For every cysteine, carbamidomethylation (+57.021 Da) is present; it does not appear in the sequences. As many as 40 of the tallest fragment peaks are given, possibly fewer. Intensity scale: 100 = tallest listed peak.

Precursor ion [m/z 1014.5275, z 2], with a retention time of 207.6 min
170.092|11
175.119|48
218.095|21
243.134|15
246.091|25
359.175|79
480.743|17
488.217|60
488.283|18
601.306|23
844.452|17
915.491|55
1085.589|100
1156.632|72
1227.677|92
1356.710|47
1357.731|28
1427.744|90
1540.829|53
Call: NMLEIAEAAGLALNEIAER
P(correct): 0.99
Modified residues: none
Molecular formula: C86H146N24O30S
Calculated mass: 2027.0357 Da
Precursor error: +2.3 ppm
Matched intensity: 94%
Bonds covered: 12 of 18
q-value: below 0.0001
Taxon: Pseudomonas aeruginosa
Marked peaks:
170.092|11 "unassigned"
175.119|48 "y1"
218.095|21 "a2"
243.134|15 "internal LE"
246.091|25 "b2"
359.175|79 "b3"
480.743|17 "unassigned"
488.217|60 "b4"
488.283|18 "y4"
601.306|23 "b5"
844.452|17 "y7"
915.491|55 "y8"
1085.589|100 "y10"
1156.632|72 "y11"
1227.677|92 "y12"
1356.710|47 "y13"
1357.731|28 "unassigned"
1427.744|90 "y14"
1540.829|53 "y15"

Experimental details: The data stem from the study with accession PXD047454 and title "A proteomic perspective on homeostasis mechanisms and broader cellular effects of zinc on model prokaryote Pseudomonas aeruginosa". organism=Pseudomonas aeruginosa PAO1. Digestion: trypsin. Analysis was carried out on Q Exactive.